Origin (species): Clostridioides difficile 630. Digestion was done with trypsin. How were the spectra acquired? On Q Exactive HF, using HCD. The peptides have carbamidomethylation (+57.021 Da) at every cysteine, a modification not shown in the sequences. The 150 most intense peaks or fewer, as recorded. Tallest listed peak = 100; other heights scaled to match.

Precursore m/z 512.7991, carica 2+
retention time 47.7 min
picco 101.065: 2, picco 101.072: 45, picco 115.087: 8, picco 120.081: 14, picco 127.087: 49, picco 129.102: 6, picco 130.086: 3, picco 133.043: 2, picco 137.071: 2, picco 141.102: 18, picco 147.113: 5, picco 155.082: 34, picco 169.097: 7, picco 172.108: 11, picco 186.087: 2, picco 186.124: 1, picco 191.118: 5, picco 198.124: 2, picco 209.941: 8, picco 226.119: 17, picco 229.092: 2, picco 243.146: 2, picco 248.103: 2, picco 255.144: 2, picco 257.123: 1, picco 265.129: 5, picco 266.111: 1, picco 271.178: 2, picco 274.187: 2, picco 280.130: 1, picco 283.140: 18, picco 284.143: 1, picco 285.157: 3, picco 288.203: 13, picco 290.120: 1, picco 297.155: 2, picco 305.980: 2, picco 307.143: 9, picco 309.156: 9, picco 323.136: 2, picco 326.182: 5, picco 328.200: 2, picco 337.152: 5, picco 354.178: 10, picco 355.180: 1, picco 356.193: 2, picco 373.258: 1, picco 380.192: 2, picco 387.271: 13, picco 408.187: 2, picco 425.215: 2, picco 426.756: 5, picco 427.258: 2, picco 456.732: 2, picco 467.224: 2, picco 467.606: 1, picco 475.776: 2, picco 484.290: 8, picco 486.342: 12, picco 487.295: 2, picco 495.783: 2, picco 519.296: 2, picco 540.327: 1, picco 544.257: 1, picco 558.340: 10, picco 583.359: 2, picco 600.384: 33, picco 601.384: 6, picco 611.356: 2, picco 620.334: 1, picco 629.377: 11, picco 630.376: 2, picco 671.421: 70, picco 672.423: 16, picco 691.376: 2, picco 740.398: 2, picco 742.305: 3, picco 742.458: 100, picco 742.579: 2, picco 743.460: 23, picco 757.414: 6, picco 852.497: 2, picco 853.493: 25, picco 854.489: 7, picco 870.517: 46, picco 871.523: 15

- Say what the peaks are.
  y2 +RL: 288.203
y3 +V: 387.271
y4 +V: 486.342
y5 +N: 600.384
y6 +A: 671.421
y7 +A: 742.458
y8 +Q: 870.517
y9^2 +P: 484.290
b2 +GP: 155.082
b3 +Q: 283.140
b4 +A: 354.178
b5 +A: 425.215
y2-NH3: 271.178
y5-NH3: 583.359
y8-NH3: 853.493
y9-NH3^2: 475.776
b2-H2O: 137.071
b3-H2O: 265.129
b3-NH3: 266.111
b4-NH3: 337.152
b5-NH3: 408.187
a2: 127.087
a3: 255.144
a4: 326.182
internal AN: 186.087
internal PQ-CO: 198.124
internal PQ: 226.119
internal AAN: 257.123
internal ANV: 285.157
internal PQA: 297.155
internal AANV: 356.193
Imm-Q: 101.072
b3+i: 284.143
b4+i: 355.180
y5+i: 601.384
y6+i: 672.423
y7+i: 743.460
y8-NH3+i: 854.489
y8+i: 871.523

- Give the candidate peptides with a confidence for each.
  GPQAANVVRL (99%)

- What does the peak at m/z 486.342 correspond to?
  The ion y4 accounts for m/z 486.342: the last 4 residues (VVRL), charge 1+.

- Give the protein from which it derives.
  Cold shock protein CspB (cspB, Q18BL9), residues 57 to 66.

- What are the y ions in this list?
  y2, y3, y4, y5, y6, y7, y8 and y9.

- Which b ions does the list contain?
  b2, b3, b4 and b5.